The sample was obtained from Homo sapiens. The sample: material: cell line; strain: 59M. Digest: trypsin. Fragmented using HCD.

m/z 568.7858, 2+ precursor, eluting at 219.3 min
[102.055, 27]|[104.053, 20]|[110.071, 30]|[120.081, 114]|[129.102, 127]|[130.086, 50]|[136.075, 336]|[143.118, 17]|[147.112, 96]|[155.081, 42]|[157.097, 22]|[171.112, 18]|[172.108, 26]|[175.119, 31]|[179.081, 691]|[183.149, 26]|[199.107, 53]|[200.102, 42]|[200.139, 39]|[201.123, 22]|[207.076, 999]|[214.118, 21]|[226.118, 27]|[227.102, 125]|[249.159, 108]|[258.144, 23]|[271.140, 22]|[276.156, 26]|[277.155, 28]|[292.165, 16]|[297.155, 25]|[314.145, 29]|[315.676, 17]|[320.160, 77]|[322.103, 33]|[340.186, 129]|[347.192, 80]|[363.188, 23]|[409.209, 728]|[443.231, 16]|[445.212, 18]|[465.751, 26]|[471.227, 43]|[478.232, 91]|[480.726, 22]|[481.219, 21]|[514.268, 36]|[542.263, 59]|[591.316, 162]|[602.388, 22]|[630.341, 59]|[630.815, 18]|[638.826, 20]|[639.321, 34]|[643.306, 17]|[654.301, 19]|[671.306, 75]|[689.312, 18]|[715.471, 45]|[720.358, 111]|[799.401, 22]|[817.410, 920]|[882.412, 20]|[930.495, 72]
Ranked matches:
1. [Carbamyl]-YLPELMAEK | high
PTMs: carbamylation on the N-terminus
Elemental formula: C51H81N11O16S
Precursor mass error: -1.1 ppm
Matched intensity: 82%
Backbone bonds with an ion: 8 of 8
Measured neutral mass: 1135.557 Da
Order taken from the database: none
Annotation: 147.112 -> y1 | 276.156 -> y2 | 347.192 -> y3 | 478.232 -> y4 | 591.316 -> y5 | 720.358 -> y6 | 817.410 -> y7 | 409.209 -> y7^2+ | 930.495 -> y8 | 465.751 -> y8^2+ | 207.076 -> b1 | 320.160 -> b2 | 129.102 -> y1-18 | 130.086 -> y1-17 | 258.144 -> y2-18 | 799.401 -> y7-18 | 179.081 -> a1 | 292.165 -> a2 | 199.107 -> PE-28 internal | 227.102 -> PE internal | 340.186 -> LPE internal | 445.212 -> ELMA internal | 471.227 -> PELM internal | 542.263 -> PELMA internal | 671.306 -> PELMAE internal | 102.055 -> E immonium | 104.053 -> M immonium | 136.075 -> Y immonium